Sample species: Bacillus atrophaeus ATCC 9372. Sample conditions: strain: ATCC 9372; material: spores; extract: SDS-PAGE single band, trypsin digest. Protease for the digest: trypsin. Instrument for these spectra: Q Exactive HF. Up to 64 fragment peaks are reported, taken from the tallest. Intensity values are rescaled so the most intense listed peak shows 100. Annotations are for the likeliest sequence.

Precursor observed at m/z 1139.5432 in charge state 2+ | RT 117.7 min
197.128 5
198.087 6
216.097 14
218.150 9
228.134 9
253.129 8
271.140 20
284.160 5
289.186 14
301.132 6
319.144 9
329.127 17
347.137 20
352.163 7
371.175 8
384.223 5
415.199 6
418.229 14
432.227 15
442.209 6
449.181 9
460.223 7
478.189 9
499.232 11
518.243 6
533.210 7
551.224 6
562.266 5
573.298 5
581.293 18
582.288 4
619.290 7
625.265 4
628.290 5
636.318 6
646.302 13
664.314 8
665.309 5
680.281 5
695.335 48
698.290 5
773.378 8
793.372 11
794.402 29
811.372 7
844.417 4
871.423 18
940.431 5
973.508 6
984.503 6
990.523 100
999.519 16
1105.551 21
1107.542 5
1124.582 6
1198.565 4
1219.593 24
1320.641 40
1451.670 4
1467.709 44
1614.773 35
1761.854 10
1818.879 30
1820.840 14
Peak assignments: y2 218.150, y3 289.186, y4 418.229, y5 581.293, y6 695.335, y7 794.402, y9 990.523, y10 1105.551, y11 1219.593, y12 1320.641, y13 1467.709, y14 1614.773, y15 1761.854, y16 1818.879, b3 216.097, b4 347.137, b5 460.223, b7 664.314, b8 811.372, b3-H2O 198.087, b4-H2O 329.127, b5-H2O 442.209, b6-H2O 499.232, b7-H2O 646.302, b8-H2O 793.372, b9-H2O 940.431, a4 319.144, a5 432.227, a7 636.318, int PV 197.128, int GFF 352.163, int FTND 478.189, int PVVNY 573.298
Call: AGSMIGFFFTNDPVVNYEAAK
Match confidence: firm, 99%
Modified residues: none
Chemical formula: C105H152N24O31S
Cleavages seen: 16 of 20
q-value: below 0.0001
From protein: Glutamate-1-semialdehyde 2,1-aminomutase (hemL, A0ABM5LZJ0)